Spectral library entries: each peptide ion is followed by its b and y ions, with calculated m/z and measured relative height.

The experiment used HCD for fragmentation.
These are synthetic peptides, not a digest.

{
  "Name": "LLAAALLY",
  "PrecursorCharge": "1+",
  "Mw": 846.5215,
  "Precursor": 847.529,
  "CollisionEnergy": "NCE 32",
  "mz_array": [227.18,295.17,298.21,369.25,440.29,553.37,666.45],
  "intensity_array": [190,80,300,460,999,440,20],
  "assignment": ["b2","y2","b3","b4","b5","b6","b7"]
}

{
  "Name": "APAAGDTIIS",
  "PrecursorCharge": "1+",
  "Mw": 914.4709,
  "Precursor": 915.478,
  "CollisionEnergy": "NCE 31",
  "mz_array": [169.10,240.13,311.17,368.19,483.22,584.27,697.35,844.44],
  "intensity_array": [440,899,410,280,639,999,480,240],
  "assignment": ["b2","b3","b4","b5","b6","b7","b8","y9"]
}

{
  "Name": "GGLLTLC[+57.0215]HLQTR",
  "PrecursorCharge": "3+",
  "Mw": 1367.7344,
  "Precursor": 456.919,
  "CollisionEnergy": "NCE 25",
  "mz_array": [115.05,175.12,228.13,276.17,327.69,341.22,404.23,407.70,464.25,514.77,517.31,571.31,627.85,654.37,814.40,927.48],
  "intensity_array": [20,20,260,30,50,30,60,210,250,999,80,709,50,130,120,40],
  "assignment": ["b2","y1","b3","y2","y5²⁺","b4","y3","y6²⁺","y7²⁺","y8²⁺","y4","y9²⁺","y10²⁺","y5","y6","y7"]
}

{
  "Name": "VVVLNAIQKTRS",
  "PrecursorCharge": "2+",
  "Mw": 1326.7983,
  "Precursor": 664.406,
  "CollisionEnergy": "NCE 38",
  "mz_array": [106.05,199.14,262.15,298.21,363.20,402.24,411.30,459.26,491.29,515.80,565.34,596.38,614.87,619.35,732.44,803.47,917.52,1030.60,1129.67,1228.74],
  "intensity_array": [20,999,40,280,70,30,20,80,110,110,80,20,20,260,210,240,569,450,340,20],
  "assignment": ["y1","b2","y2","b3","y3","y7²⁺","b4","y8²⁺","y4","y9²⁺","y10²⁺","b6","y11²⁺","y5","y6","y7","y8","y9","y10","y11"]
}

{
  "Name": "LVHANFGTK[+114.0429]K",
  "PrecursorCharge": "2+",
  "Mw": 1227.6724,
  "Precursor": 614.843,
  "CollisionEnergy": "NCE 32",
  "mz_array": [147.11,213.16,350.22,389.25,421.26,490.30,508.77,535.30,547.32,558.30,682.37,694.39,808.43,840.44,879.47,1016.53],
  "intensity_array": [110,40,230,70,60,40,999,30,110,100,30,100,270,20,430,170],
  "assignment": ["y1","b2","b3","y2","b4","y3","y8²⁺","b5","y4","y9²⁺","b6","y5","y6","b8","y7","y8"]
}

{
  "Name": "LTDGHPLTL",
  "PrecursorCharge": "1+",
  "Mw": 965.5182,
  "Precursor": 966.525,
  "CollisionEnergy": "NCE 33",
  "mz_array": [215.14,233.15,346.23,387.19,443.29,524.25,580.35,621.30,637.37,734.38,752.39,835.43,853.44],
  "intensity_array": [42,94,21,10,312,999,31,135,62,187,42,94,62],
  "assignment": ["b2","y2","y3","b4","y4","b5","y5","b6","y6","b7","y7","b8","y8"]
}

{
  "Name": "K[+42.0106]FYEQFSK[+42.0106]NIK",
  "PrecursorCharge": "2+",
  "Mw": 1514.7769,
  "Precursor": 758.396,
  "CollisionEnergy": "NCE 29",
  "mz_array": [147.11,260.20,318.18,374.24,481.24,544.35,599.81,610.29,631.38,673.34,738.35,778.45,885.41,906.50,972.45,1035.55,1198.61,1256.59,1345.68,1369.68],
  "intensity_array": [70,50,599,150,320,110,20,110,300,20,50,390,40,320,20,460,999,20,190,20],
  "assignment": ["y1","y2","b2","y3","b3","y4","y9²⁺","b4","y5","y10²⁺","b5","y6","b6","y7","b7","y8","y9","b9","y10","b10"]
}

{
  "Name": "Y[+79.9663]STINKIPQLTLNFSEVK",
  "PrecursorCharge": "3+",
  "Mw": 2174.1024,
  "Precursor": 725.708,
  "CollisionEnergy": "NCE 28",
  "mz_array": [147.11,246.18,331.07,375.22,432.12,462.26,545.20,563.27,609.32,619.81,638.35,659.24,723.37,758.94,787.34,815.96,836.45,900.42,923.03,937.50,1050.58,1125.53,1178.64,1275.69],
  "intensity_array": [50,40,130,40,150,40,40,120,50,30,999,60,460,30,190,130,300,709,50,649,450,160,110,430],
  "assignment": ["y1","y2","b2","y3","b3","y4","b4","b9²⁺","y5","b10²⁺","y11²⁺","b5","y6","y13²⁺","b6","y14²⁺","y7","b7","y16²⁺","y8","y9","b9","y10","y11"]
}

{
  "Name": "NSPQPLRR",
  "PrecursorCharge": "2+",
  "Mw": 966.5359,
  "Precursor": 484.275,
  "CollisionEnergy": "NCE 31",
  "mz_array": [175.12,202.08,271.18,299.14,335.21,383.74,427.19,427.25,541.36,669.42,766.47,793.43],
  "intensity_array": [430,170,60,50,20,999,30,290,300,40,210,190],
  "assignment": ["y1","b2","y4²⁺","b3","y5²⁺","y6²⁺","b4","y7²⁺","y4","y5","y6","b7"]
}

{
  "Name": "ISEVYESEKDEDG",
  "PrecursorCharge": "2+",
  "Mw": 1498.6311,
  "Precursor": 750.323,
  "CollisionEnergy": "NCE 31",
  "mz_array": [191.07,201.12,330.17,429.23,563.23,692.27,779.31,908.35,1071.41,1170.48,1299.52,1386.55],
  "intensity_array": [190,430,619,270,350,170,579,410,999,290,170,220],
  "assignment": ["y2","b2","b3","b4","y5","y6","y7","y8","y9","y10","y11","y12"]
}

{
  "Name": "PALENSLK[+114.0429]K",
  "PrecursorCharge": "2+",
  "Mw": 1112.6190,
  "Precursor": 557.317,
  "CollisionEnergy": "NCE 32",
  "mz_array": [147.11,169.10,282.18,389.25,411.22,473.27,502.33,508.79,525.27,589.37,612.30,703.41,725.38,832.45,945.54,967.52,1016.57],
  "intensity_array": [160,999,290,400,190,50,130,40,50,210,40,480,50,559,799,70,539],
  "assignment": ["y1","b2","b3","y2","b4","y7²⁺","y3","y8²⁺","b5","y4","b6","y5","b7","y6","y7","b8","y8"]
}

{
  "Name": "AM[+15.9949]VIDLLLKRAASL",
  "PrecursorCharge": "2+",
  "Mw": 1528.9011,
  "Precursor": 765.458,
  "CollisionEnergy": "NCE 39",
  "mz_array": [132.10,219.08,219.13,318.15,431.23,436.29,492.83,517.31,546.26,550.35,606.89,645.40,656.42,659.34,758.49,871.57,984.66,1099.68,1212.77,1311.84],
  "intensity_array": [20,999,30,400,30,20,40,150,50,50,40,240,20,20,330,340,340,529,290,170],
  "assignment": ["y1","b2","y2","b3","b4","y8²⁺","y9²⁺","y5","b5","y10²⁺","y11²⁺","y6","y12²⁺","b6","y7","y8","y9","y10","y11","y12"]
}

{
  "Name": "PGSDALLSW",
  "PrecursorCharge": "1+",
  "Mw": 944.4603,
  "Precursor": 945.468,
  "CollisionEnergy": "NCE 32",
  "mz_array": [155.08,205.10,242.11,292.13,357.14,405.21,428.18,518.30,541.26,654.35,741.38],
  "intensity_array": [70,40,230,110,929,20,889,10,999,390,160],
  "assignment": ["b2","y1","b3","y2","b4","y3","b5","y4","b6","b7","b8"]
}